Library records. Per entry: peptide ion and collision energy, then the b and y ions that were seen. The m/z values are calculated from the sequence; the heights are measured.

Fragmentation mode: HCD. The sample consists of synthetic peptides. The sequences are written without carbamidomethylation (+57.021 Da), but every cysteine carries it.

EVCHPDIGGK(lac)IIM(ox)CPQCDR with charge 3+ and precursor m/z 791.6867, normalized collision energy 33
175.119 999 y1
229.118 110 b2
290.146 67 y2
924.426 110 y15^2
962.442 601 b16^2

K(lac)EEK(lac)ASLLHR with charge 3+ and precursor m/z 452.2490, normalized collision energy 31
156.593 53 y2^2
175.119 999 y1
213.135 273 y3^2
269.677 68 y4^2
312.178 860 y2
313.193 131 y5^2
330.166 347 b2
348.711 64 y6^2
409.201 415 b6^2
425.262 841 y3
448.769 71 y7^2
459.209 165 b3
465.743 11 b7^2
513.291 234 y8^2
538.346 214 y4
577.812 182 y9^2
625.378 617 y5
659.325 177 b4
696.415 182 y6
730.362 67 b5
817.394 52 b6
896.531 55 y7
930.478 46 b7

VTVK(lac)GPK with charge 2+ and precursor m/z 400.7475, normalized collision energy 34
147.113 166 y1
201.123 290 b2
244.166 338 y2
300.192 32 b3
300.689 20 y5^2
301.187 866 y3
501.303 794 y4
600.372 726 y5
701.419 999 y6

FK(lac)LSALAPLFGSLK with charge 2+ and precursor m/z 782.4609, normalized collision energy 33
147.113 604 y1
260.197 301 y2
348.192 999 b2
461.276 213 b3
551.319 415 y5
761.456 634 y7
832.493 264 y8
1103.646 304 y11
1216.730 236 y12

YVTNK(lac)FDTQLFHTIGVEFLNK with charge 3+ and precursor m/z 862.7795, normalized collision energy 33
147.113 338 y1
261.156 935 y2
261.158 935 y4^2
263.139 999 b2
364.187 267 b3
374.240 355 y3
478.230 165 b4
521.308 390 y4
579.319 170 y10^2
650.351 384 y5
652.854 59 y11^2
678.346 131 b5
749.419 84 y6
806.441 705 y7
823.949 311 y14^2
881.462 311 y15^2
919.525 401 y8
954.996 738 y16^2
1020.572 526 y9
1055.054 250 y17^2
1112.076 144 y18^2
1157.631 697 y10
1162.600 398 y19^2
1163.591 270 b19^2
1304.700 418 y11
1417.784 246 y12
1545.842 65 y13
1646.890 71 y14
1761.917 138 y15
1908.985 75 y16

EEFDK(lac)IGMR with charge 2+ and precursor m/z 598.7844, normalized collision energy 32
175.119 703 y1
259.092 211 b2
306.159 78 y2
338.694 79 y5^2
361.156 13 b5^2
363.181 999 y3
396.208 57 y6^2
406.161 11 b3
446.208 3 b7^2
469.742 102 y7^2
476.265 558 y4
676.381 270 y5
721.304 47 b5
791.408 478 y6
938.476 528 y7
1067.519 29 y8

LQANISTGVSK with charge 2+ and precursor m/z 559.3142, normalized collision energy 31
147.113 231 y1
234.145 219 y2
242.150 637 b2
313.187 142 b3
333.213 18 y3
390.235 81 y4
427.230 61 b4
491.282 137 y5
502.772 34 y10^2
540.314 6 b5
578.314 410 y6
691.398 180 y7
728.394 2 b7
785.415 6 b8
805.441 340 y8
876.479 999 y9
884.484 3 b9
1004.537 16 y10

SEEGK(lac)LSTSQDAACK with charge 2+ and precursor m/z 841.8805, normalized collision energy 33
147.113 223 y1
217.082 999 b2
346.124 349 b3
403.146 107 b4
603.262 380 b5
716.346 114 b6
1337.637 185 y12

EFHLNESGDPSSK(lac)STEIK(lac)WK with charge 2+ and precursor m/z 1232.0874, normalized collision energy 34
147.113 71 y1
333.192 337 y2
414.177 999 b3
527.261 201 b4
533.308 385 y3
641.304 102 b5
646.392 129 y4
770.347 144 b6
775.435 89 y5
857.379 54 b7
876.483 68 y6
963.515 85 y7
1029.427 293 b9
1250.663 54 y9
1300.544 63 b12
1434.747 358 y11

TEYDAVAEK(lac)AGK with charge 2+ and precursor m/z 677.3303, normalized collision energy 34
147.113 238 y1
204.134 171 y2
231.098 999 b2
275.171 261 y3
394.161 42 b3
423.240 30 y8^2
475.287 357 y4
509.188 61 b4
580.225 58 b5
604.330 271 y5
675.367 893 y6
774.436 388 y7
845.473 370 y8
960.500 460 y9
1079.489 39 b9
1123.563 518 y10

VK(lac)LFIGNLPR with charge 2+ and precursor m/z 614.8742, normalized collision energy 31
175.119 269 y1
272.172 258 y2
300.192 835 b2
385.256 51 y3
413.276 239 b3
499.299 40 y4
556.320 398 y5
560.344 52 b4
565.340 3 y9^2
669.404 297 y6
730.450 2 b6
816.473 675 y7
929.557 999 y8
1129.673 15 y9